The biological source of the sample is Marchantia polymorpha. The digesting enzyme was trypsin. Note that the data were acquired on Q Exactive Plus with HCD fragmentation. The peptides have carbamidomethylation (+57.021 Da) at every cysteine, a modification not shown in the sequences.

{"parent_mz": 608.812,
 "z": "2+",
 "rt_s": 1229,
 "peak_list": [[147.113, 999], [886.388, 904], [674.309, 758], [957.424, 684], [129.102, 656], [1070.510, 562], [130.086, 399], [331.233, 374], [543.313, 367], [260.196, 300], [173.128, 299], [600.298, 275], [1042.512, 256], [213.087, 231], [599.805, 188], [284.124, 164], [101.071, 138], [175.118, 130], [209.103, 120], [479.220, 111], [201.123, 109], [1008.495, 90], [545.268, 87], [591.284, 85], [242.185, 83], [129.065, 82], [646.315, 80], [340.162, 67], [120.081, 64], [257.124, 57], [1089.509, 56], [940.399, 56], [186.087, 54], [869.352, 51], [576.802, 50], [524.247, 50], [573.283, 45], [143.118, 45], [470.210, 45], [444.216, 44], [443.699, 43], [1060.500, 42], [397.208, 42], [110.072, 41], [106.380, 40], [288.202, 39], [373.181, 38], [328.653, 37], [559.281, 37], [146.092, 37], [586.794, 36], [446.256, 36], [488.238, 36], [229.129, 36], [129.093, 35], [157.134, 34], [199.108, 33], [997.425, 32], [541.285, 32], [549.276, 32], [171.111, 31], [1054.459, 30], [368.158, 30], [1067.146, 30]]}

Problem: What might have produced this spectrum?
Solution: RSEATEPDALK
Confidence in the match: 99%

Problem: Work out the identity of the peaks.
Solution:
m/z 129.102: y_1-H2O
m/z 130.086: y_1-NH3
m/z 147.113: y_1
m/z 213.087: internal PD
m/z 242.185: y_2-H2O
m/z 260.196: y_2
m/z 284.124: internal PDA
m/z 328.653: b_6-H2O++
m/z 331.233: y_3
m/z 373.181: b_3
m/z 397.208: internal PDAL
m/z 443.699: b_8++
m/z 444.216: b_4
m/z 446.256: y_4
m/z 470.210: b_9-H2O++
m/z 479.220: b_9++
m/z 543.313: y_5
m/z 545.268: b_5
m/z 599.805: precursor-H2O++
m/z 600.298: precursor-NH3++
m/z 646.315: a_6
m/z 674.309: b_6
m/z 886.388: b_8
m/z 940.399: b_9-NH3
m/z 957.424: b_9
m/z 1042.512: y_10-H2O
m/z 1070.510: b_10

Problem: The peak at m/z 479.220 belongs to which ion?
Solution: m/z 479.220 represents b_9++, namely the first 9 residues (RSEATEPDA), charge 2+.

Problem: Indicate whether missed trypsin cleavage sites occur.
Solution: Count: 1. Location: after R1.

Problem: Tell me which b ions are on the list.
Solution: b3, b4, b5, b6, b8, b9 and b10.

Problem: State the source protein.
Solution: Uncharacterized protein (AXG93_1275s1030, A0A176VL90), residues 67 to 77 (shared; other genes: 1).